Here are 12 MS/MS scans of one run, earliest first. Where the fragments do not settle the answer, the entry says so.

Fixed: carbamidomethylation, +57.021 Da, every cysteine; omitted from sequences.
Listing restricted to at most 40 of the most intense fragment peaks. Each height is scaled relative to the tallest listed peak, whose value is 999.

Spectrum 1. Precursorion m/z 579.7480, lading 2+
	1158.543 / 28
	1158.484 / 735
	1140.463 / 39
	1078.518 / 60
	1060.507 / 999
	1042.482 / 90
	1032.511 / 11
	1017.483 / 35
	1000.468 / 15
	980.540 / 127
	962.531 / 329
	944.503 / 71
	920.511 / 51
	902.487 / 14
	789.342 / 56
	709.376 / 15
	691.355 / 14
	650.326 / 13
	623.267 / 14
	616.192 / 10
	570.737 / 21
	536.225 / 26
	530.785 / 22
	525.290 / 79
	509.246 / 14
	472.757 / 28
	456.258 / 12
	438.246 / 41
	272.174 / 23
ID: GYS[+79.9663]PHQHPR 55%
What each peak is: y2 at 272.174, parent-H2O^2 at 570.737, b7-H3PO4 at 789.342, parent at 1158.484

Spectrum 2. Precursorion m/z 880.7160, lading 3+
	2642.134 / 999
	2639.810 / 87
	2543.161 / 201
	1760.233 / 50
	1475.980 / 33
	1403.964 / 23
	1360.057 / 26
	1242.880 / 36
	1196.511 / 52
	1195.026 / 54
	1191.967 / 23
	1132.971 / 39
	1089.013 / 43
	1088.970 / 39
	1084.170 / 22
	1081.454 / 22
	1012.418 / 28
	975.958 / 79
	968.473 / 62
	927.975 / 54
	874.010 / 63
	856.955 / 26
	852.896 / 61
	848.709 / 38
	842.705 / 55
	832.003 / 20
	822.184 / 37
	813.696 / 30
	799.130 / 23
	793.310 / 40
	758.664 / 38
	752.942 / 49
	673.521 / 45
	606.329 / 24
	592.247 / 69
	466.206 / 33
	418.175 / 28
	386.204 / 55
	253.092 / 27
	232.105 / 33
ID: DHNVGS[+79.9663]PPKS[+79.9663]PTHASPQHTQTEK 70%; DHNVGS[+79.9663]PPKSPTHAS[+79.9663]PQHTQTEK 10%; DHNVGS[+79.9663]PPKSPT[+79.9663]HASPQHTQTEK 5%
What each peak is (top candidate): b2 at 253.092, b4 at 466.206, b6-H3PO4 at 592.247, y20^3 at 758.664, b14^2 at 793.310, y8 at 968.473, y17^2 at 975.958, b9 at 1012.418, b10-H3PO4 at 1081.454

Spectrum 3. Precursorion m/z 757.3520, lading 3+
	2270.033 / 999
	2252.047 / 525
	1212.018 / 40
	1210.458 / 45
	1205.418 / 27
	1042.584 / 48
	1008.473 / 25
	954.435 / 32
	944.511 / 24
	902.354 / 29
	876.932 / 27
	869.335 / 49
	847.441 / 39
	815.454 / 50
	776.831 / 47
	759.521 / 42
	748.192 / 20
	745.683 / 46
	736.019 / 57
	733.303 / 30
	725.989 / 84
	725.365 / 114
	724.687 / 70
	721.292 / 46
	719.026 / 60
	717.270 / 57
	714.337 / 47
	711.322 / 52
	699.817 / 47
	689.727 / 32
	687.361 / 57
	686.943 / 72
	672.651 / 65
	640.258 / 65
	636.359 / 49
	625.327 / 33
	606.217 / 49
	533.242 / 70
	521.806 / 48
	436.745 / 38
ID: ESKEEETS[+79.9663]IDVAGKPNEVTK 30%; ES[+79.9663]KEEETSIDVAGKPNEVTK 20%; ESKEEET[+79.9663]SIDVAGKPNEVTK 10%
What each peak is (top candidate): y8^2 at 436.745, y10^2 at 521.806, b10-NH3^2 at 606.217, y6 at 687.361, y19^3 at 714.337, parent-H3PO4^3 at 724.687, y7 at 815.454, y17-H2O^2 at 954.435, y10 at 1042.584, b10-H2O at 1210.458, parent at 2270.033

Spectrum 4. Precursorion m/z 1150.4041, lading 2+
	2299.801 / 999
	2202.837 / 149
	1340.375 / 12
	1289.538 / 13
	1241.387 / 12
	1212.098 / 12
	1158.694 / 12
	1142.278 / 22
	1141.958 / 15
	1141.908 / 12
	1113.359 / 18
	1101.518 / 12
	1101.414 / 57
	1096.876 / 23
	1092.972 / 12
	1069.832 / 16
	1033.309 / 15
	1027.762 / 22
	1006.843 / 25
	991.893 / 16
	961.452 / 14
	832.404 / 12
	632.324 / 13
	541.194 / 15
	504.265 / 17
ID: AESS[+79.9663]DSGAES[+79.9663]EEEEAQEEVK 25%; AESSDS[+79.9663]GAES[+79.9663]EEEEAQEEVK 25%; AESS[+79.9663]DS[+79.9663]GAESEEEEAQEEVK 25%; AES[+79.9663]SDSGAES[+79.9663]EEEEAQEEVK 5%
What each peak is (top candidate): y4 at 504.265, y5 at 632.324, y7 at 832.404, y8 at 961.452, y17^2 at 1006.843, parent-H3PO4^2 at 1101.414, b12-H3PO4 at 1241.387, parent at 2299.801

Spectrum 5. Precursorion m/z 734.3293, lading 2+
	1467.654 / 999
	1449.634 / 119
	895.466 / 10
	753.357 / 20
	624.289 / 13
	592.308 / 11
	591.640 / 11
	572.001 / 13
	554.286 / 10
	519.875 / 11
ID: KTEY[+79.9663]ISTEFNR 45%; KT[+79.9663]EYISTEFNR 10%
What each peak is (top candidate): y6 at 753.357, parent at 1467.654

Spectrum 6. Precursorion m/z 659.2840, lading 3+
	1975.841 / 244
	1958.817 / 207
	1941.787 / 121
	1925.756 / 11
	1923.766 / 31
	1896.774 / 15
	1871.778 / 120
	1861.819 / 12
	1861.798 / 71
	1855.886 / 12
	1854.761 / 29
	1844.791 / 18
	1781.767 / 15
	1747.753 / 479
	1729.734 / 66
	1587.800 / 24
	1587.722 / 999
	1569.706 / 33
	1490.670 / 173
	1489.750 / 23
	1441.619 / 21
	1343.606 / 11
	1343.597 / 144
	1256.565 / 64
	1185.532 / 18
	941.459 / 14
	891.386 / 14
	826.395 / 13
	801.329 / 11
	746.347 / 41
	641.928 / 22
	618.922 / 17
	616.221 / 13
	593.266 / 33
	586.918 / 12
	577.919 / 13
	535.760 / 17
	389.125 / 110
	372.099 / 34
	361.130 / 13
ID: NNCPFSADENY[+79.9663]RPLAK 99%
Theoretical neutral mass: 1974.8295 Da; Share of listed intensity explained: 76%
What each peak is: a3 at 361.130, b3-NH3 at 372.099, b3 at 389.125, y8^2 at 535.760, y9^2 at 593.266, b5-NH3 at 616.221, y7 at 941.459, y9 at 1185.532, y10 at 1256.565, y11 at 1343.597, y12 at 1490.670, y13-H2O at 1569.706, y13 at 1587.722, y14-H2O at 1729.734, y14 at 1747.753, y15 at 1861.798, parent at 1975.841

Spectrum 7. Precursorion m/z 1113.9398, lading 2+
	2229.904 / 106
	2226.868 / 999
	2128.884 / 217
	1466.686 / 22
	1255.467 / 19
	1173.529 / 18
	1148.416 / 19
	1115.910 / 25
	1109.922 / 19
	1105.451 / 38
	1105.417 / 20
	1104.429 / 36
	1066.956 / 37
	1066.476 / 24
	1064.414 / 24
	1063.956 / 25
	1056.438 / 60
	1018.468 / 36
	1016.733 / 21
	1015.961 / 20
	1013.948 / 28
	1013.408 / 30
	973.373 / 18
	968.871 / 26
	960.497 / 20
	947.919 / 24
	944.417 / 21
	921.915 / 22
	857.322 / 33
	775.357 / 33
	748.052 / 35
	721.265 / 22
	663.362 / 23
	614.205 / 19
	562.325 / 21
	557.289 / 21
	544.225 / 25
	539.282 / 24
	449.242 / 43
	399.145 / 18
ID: NSADDEELT[+79.9663]NDS[+79.9663]LTLSQSK 45%; NS[+79.9663]ADDEELTNDS[+79.9663]LTLSQSK 35%
What each peak is (top candidate): y4 at 449.242, y5 at 562.325, b6-H2O at 614.205, y6 at 663.362, b8-NH3 at 857.322, y9-H3PO4 at 960.497, y16-H2O^2 at 968.871, y17^2 at 1013.408, parent-NH3^2 at 1105.417, parent at 2226.868

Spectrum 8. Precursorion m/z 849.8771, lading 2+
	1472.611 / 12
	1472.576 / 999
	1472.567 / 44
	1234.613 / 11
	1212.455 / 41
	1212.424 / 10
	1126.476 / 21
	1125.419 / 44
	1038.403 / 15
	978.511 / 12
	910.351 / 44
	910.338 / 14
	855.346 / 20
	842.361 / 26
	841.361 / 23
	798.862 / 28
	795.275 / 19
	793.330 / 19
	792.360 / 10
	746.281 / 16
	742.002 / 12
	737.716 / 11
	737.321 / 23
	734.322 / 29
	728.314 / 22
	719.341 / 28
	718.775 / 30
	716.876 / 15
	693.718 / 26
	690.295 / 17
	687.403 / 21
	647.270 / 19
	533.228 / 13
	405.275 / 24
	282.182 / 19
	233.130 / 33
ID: IIPYSSQY[+79.9663]EEAYR 55%; IIPYSSQYEEAY[+79.9663]R 45%
What each peak is (top candidate): y12^2 at 793.330, parent-NH3^2 at 841.361, y6 at 910.338, y7 at 1038.403, y8 at 1125.419, y9 at 1212.455, y11 at 1472.576

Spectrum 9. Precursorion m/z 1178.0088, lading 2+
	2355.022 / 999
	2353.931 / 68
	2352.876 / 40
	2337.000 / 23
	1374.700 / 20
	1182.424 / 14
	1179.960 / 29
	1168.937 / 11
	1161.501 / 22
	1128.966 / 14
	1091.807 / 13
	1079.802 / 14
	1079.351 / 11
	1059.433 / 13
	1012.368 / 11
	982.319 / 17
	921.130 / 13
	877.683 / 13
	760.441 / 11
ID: FQSDSSSY[+79.9663]PTVDSNSLLGQSR 35%; FQSDSSS[+79.9663]YPTVDSNSLLGQSR 10%
What each peak is (top candidate): y7 at 760.441, b8 at 982.319, b9 at 1079.351, parent at 2355.022

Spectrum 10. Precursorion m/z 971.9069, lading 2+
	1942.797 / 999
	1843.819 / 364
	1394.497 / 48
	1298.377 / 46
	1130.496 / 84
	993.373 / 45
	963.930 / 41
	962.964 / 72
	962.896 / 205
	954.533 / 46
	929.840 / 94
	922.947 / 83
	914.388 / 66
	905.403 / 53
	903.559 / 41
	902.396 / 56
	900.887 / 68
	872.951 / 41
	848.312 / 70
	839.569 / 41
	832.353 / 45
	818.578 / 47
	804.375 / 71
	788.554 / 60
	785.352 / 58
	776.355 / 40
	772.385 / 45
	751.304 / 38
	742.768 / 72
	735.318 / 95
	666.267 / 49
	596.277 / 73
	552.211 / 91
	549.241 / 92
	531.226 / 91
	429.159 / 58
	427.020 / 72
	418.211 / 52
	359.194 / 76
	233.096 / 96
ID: GSLTGS[+79.9663]ETDNEDVYTFK 40%; GSLTGSET[+79.9663]DNEDVYTFK 15%
What each peak is (top candidate): b4 at 359.194, y6 at 772.385, parent-H2O^2 at 962.896, y9 at 1130.496, parent at 1942.797

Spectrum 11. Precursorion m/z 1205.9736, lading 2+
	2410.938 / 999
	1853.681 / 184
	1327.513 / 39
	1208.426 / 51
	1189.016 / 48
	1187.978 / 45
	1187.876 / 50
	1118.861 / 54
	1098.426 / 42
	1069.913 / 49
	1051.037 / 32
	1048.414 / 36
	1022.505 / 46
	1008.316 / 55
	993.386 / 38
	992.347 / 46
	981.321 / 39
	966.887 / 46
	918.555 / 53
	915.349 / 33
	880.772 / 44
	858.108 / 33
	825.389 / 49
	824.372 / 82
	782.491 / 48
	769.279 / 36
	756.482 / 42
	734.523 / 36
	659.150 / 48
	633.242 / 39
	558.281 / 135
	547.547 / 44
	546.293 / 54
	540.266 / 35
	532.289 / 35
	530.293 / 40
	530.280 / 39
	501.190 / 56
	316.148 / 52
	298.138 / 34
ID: DTVLEPY[+79.9663]ADPYY[+79.9663]DYEIER 60%; DTVLEPY[+79.9663]ADPY[+79.9663]YDYEIER 20%; DTVLEPY[+79.9663]ADPYYDY[+79.9663]EIER 5%
What each peak is (top candidate): b3-H2O at 298.138, b3 at 316.148, b5-H2O at 540.266, y4 at 546.293, b5 at 558.281, y6 at 824.372, y15^2 at 1048.414, y9 at 1327.513, y13 at 1853.681, parent at 2410.938

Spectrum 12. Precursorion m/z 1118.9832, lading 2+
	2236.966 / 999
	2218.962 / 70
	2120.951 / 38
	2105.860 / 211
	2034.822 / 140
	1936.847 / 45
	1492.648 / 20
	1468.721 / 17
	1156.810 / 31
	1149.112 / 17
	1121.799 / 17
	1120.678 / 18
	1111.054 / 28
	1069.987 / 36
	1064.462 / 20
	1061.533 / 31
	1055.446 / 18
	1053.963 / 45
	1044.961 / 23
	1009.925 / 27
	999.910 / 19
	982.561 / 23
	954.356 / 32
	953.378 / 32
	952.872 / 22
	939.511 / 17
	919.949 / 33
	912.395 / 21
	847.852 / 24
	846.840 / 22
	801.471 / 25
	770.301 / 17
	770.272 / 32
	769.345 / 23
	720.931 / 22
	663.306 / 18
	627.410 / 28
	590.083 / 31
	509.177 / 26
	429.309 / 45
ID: KGS[+79.9663]SSNEPSS[+79.9663]DSLSSPTLLAL 15%; KGS[+79.9663]SSNEPSSDS[+79.9663]LSSPTLLAL 15%; KGSSS[+79.9663]NEPSS[+79.9663]DSLSSPTLLAL 10%; KGSS[+79.9663]SNEPSS[+79.9663]DSLSSPTLLAL 10%
What each peak is (top candidate): y4 at 429.309, b5-H2O at 509.177, y6 at 627.410, b8-H3PO4 at 769.345, b7 at 770.272, y8 at 801.471, b18-H3PO4^2 at 912.395, b18-NH3^2 at 952.872, b18-NH3^2 iso1 at 953.378, b9 at 954.356, parent-H3PO4^2 at 1069.987, b19-H3PO4 at 1936.847, b19 at 2034.822, b20 at 2105.860, parent at 2236.966

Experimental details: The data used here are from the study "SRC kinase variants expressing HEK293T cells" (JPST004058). The specimen is from Homo sapiens. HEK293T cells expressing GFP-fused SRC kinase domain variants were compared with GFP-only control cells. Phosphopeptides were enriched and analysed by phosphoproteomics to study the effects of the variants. Sample details: strain: HEK293T; material: cell lysate; extract: TiO2 phosphopeptide enrichment. Digestion enzyme: trypsin.